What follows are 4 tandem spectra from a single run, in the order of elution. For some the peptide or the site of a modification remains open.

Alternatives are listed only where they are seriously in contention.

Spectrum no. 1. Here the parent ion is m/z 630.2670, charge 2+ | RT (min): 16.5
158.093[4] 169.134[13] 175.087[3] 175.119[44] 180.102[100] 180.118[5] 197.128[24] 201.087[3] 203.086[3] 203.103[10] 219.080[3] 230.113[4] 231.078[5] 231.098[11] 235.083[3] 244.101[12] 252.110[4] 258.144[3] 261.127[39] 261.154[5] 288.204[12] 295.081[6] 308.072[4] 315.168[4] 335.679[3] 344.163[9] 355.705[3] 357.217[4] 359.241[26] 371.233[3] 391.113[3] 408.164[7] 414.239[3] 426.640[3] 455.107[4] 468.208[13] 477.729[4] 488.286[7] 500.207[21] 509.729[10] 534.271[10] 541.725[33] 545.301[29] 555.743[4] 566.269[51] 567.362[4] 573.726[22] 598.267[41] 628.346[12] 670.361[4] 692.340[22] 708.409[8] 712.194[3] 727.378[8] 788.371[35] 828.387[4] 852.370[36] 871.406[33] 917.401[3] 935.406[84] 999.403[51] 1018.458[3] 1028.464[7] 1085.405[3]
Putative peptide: LMM(diox)C(cam)M(ox)GEAIR
Probability correct: 65%
Next best: LM(diox)MC(cam)M(ox)GEAIR (25%)
The site of the modification is ambiguous.
Precursor neutral mass: 1258.519 Da
Ion assignments (best match):
  175.119 y1
  598.267 p-CH4SO++
  852.370 y7
  788.371 y7-CH4SO
  541.725 y9-CH4SO++
  545.301 y5
  359.241 y3
  573.726 y9++
  692.340 y6
  288.204 y2
  628.346 y6-CH4SO
  408.164 b3
  488.286 y4
  158.093 y1-NH3
  455.107 int(MM(diox)C(cam))
  1085.405 b9

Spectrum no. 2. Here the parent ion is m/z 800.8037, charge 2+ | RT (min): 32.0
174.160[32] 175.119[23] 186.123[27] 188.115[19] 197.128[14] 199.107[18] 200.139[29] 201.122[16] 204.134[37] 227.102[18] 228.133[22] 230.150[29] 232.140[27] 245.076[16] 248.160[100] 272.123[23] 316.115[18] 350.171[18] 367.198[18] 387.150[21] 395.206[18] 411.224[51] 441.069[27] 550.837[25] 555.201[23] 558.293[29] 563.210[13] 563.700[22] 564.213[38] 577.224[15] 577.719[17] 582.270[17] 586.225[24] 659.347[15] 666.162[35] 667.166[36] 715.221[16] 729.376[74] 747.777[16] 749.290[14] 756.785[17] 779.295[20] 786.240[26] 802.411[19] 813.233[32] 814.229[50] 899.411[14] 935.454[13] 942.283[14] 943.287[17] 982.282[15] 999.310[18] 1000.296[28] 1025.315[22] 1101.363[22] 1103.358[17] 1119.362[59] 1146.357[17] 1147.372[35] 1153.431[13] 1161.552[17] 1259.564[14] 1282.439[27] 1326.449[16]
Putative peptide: AAEDPEFETFYTK and an iron(III) ion in place of three protons (+52.911 Da), position not fixed by the fragments
Probability correct: 90%
Precursor neutral mass: 1599.593 Da
Ion assignments:
  248.160 y2
  411.224 y3
  666.162 b6
  813.233 b7
  558.293 y4
  230.150 y2-H2O
  272.123 b3
  1025.315 b9-H2O
  756.785 y12-NH3++
  943.287 b8 13C
  1161.552 y9
  659.347 y5
  942.283 b8
  935.454 y7

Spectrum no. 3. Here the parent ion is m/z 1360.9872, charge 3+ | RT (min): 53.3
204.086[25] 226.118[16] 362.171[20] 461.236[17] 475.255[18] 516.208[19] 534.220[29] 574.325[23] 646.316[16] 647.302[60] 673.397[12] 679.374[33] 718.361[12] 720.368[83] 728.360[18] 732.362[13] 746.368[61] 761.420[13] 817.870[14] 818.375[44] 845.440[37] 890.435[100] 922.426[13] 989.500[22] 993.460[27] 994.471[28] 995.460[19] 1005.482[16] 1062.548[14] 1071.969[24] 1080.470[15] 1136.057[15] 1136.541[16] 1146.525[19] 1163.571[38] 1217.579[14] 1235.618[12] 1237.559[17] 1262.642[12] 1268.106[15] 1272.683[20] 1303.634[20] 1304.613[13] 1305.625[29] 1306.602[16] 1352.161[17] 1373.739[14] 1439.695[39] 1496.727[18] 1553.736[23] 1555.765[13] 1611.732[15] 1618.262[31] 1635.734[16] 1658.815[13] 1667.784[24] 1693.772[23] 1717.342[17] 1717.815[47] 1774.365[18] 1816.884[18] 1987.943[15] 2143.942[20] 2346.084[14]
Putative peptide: GDPTYLVVENDGTLATYGINAVC(cam)THLGC(cam)VVPFNAAENK with an M+1 precursor
Probability correct: 90%
Bond coverage: 16 of 37; Precursor neutral mass: 4079.940 Da (M+1 peak); Residues the ladder does not order: G1-Y5, D11-L14, G18-T24, H25-L26, G27-V29, P31-F32, N33-A34, A35-K38
Ion assignments:
  890.435 y8
  746.368 b7
  647.302 b6
  1717.815 b32++
  845.440 b8
  1618.262 y30++
  1305.625 y12
  534.220 b5
  1667.784 y31++
  574.325 int(PTYLV)
  1553.736 y29++
  989.500 y9
  362.171 int(PTY)
  1303.634 y24++
  516.208 b5-H2O
  1496.727 y28++
  728.360 b7-H2O
  475.255 int(PTYL)
  1717.342 y32++
  461.236 y4
  646.316 y6
  1136.057 y21++
  1268.106 y23++
  1217.579 y22++
  1555.765 y14

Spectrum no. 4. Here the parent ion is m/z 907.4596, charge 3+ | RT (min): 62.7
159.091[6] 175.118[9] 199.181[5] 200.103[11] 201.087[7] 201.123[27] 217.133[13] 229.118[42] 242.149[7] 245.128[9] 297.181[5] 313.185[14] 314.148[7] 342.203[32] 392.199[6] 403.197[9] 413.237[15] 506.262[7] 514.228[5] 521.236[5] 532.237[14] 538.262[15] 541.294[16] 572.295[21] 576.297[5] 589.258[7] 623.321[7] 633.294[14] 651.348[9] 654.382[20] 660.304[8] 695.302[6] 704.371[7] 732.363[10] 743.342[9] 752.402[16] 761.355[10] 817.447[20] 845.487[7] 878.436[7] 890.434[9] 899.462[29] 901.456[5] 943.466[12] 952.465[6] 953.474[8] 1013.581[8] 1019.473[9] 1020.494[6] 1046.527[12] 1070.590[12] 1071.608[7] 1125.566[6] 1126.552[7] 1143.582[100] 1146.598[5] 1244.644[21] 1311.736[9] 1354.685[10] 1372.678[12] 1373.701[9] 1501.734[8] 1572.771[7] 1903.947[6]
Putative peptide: DLLAQLYPSFAEGATPFFTLNW(kyn)SK
Probability correct: 80%
Precursor neutral mass: 2719.357 Da
Ion assignments:
  1143.582 y9
  229.118 b2
  342.203 b3
  899.462 y7
  201.123 a2
  572.295 y9++
  1244.644 y10
  654.382 b6
  817.447 b7
  541.294 b5
  752.402 y6
  538.262 y4
  413.237 b4
  313.185 int(LAQ)
  532.237 int(PSFAE)
  217.133 int(PF-CO)
  1046.527 y8
  1372.678 y12
  943.466 y17-H2O++
  200.103 int(AQ)
  1354.685 y12-H2O
  651.348 y5
  245.128 int(PF)
  403.197 int(PSFA)
  1501.734 y13
  1572.771 y14
  201.087 int(AE)
  1126.552 y9-NH3
  242.149 int(QL)
  589.258 int(PSFAEG)
  159.091 imm W
  952.465 y17++
  1125.566 y9-H2O
  392.199 int(PFF)
  521.236 y4-NH3
  901.456 p-H2O+++

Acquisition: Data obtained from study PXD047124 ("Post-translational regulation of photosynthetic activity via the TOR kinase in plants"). Derived from Nicotiana benthamiana. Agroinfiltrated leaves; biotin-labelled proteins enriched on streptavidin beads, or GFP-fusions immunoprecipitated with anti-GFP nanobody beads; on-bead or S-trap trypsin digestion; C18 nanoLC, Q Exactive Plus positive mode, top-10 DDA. Sample details: material: leaf; treatment: biotin labelling; time: 2 h; extract: streptavidin enrichment of biotinylated proteins. Protein cleavage by trypsin. Fragmentation was carried out by HCD.